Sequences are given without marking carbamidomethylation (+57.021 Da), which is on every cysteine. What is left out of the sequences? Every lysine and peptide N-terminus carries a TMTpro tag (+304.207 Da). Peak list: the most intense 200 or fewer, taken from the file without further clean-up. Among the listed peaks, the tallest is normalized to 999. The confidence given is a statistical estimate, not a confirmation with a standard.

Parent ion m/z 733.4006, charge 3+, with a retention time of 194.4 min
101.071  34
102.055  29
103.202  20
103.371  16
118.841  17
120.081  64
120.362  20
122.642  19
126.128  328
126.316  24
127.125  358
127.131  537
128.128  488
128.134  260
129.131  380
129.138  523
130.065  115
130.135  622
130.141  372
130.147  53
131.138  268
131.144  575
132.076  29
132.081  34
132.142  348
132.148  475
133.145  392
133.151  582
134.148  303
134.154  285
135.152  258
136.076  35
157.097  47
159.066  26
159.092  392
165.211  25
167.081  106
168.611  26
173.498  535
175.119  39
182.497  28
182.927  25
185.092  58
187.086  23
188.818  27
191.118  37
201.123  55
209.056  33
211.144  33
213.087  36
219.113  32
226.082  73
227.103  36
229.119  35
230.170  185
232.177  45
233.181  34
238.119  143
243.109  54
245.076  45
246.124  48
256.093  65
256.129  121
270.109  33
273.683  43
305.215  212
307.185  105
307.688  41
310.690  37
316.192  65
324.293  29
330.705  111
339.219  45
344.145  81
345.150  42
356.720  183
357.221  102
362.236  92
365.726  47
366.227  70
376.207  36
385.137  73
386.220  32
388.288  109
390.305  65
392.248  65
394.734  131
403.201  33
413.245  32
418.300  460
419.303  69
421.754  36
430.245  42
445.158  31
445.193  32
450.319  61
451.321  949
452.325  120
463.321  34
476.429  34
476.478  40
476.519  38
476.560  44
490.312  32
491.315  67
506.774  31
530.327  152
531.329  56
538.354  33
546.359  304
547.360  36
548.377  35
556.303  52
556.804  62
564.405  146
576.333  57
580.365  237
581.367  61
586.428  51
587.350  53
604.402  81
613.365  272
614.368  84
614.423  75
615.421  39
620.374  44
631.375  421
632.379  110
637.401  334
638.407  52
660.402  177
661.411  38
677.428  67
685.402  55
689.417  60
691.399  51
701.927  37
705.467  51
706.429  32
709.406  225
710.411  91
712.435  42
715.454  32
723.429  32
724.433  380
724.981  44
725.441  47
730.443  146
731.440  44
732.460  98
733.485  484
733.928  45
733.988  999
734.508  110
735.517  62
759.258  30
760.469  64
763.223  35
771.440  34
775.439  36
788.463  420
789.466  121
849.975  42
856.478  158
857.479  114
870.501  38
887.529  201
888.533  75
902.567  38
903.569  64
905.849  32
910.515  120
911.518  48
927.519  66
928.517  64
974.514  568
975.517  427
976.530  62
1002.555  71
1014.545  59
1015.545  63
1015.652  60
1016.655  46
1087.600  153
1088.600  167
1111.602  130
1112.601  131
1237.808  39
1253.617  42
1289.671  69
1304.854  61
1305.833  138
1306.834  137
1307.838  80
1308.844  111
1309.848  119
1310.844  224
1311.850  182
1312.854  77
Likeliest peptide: GPATVEDLPSAFEEK, firm
Calculated monoisotopic mass: 2197.1764 Da
Explained intensity: 53%
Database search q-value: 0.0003
Protein's organism: Mus musculus
Precursor neutral mass: 2197.180 Da
Order not shown by the fragments: P2-A3, E6-D7
Peak annotations: 451.321 y1, 130.135 reporter ion, 133.151 reporter ion, 131.144 reporter ion, 974.514 b7, 127.131 reporter ion, 129.138 reporter ion, 128.128 reporter ion, 132.148 reporter ion, 975.517 b7 M+1, 631.375 b4, 133.145 reporter ion, 129.131 reporter ion, 130.141 reporter ion, 127.125 reporter ion, 132.142 reporter ion, 126.128 reporter ion, 134.148 reporter ion, 134.154 reporter ion, 613.365 b4-18, 131.138 reporter ion, 128.134 reporter ion, 135.152 reporter ion, 580.365 y2, 709.406 y3, 305.215 intact tag, 1088.600 b8 M+1, 856.478 y4, 1087.600 b8, 530.327 b3, 730.443 b5, 238.119 internal PSA-18, 1112.601 y7 M+1, 1111.602 y7, 256.129 internal PSA, 452.325 y1 M+1, 857.479 y4 M+1, 632.379 b4 M+1, 362.236 b1, 710.411 y3 M+1, 614.368 b4-18 M+1, 344.145 internal VED, 927.519 y5, 120.081 Imm-F, 928.517 y5 M+1, 1015.545 y6 M+1, 556.804 y7^2 M+1, 581.367 y2 M+1, 1014.545 y6, 531.329 b3 M+1, 130.147 reporter ion, 556.303 y7^2, 691.399 y3-18, 712.435 b5-18, 345.150 internal VED M+1, 403.201 internal PSAF, 445.193 internal TVED, 102.055 Imm-E

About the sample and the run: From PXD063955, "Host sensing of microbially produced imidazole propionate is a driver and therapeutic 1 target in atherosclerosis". The sample comes from Mus musculus. Digestion: trypsin. Tandem mass spectra were obtained on Orbitrap Fusion by means of HCD fragmentation.